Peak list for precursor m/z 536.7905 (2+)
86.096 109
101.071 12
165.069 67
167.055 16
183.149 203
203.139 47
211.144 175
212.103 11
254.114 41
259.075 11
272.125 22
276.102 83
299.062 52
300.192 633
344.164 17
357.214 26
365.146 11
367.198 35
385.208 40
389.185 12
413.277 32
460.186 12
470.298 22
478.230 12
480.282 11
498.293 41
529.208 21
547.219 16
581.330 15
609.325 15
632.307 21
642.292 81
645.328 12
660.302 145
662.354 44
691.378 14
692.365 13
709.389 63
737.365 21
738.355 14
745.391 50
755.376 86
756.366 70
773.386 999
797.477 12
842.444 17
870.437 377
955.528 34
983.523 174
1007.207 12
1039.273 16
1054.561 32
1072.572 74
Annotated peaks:
- 773.386: b7
- 300.192: y3
- 870.437: b8
- 183.149: LP-CO internal
- 211.144: LP internal
- 983.523: b9
- 660.302: b6
- 86.096: imm L/I
- 755.376: b7-H2O
- 276.102: b2
- 642.292: b6-H2O
- 1072.572: precursor
- 756.366: b7-NH3
- 709.389: b7-CH4SO
- 745.391: a7
- 203.139: y2
- 254.114: PSS-H2O internal
- 498.293: PSSLL internal
- 385.208: PSSL internal
- 955.528: a9
- 413.277: y4
- 272.125: PSS internal
- 632.307: a6
- 529.208: b5-H2O
- 842.444: a8
- 547.219: b5
- 797.477: y8
- 460.186: b4
- 101.071: imm Q
- 259.075: b2-NH3
- 212.103: b2-CH4SO
Call: M(ox)QPSSLLPLA, probability 0.99
Mods: oxidation on M1; Elemental formula: C47H81N11O15S; Calculated mass: 1071.5634 Da; Mass error: +2.8 ppm; Share of listed intensity explained: 88%; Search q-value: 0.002; Species: Homo sapiens; Order not shown by the fragments: M1-Q2, P3-S4

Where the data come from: Sample species: Homo sapiens. Conditions of this sample: run type: fraction series; strain: SK-N-MC expressing HLA-A*02:01; material: cells; health: Ewing sarcoma; treatment: untreated; extract: HLA class I peptides (bb7.2 immunoprecipitation); fraction: 9. Which protease was used? None; the peptides were measured undigested. The mass spectrometer used for acquisition was Orbitrap Fusion.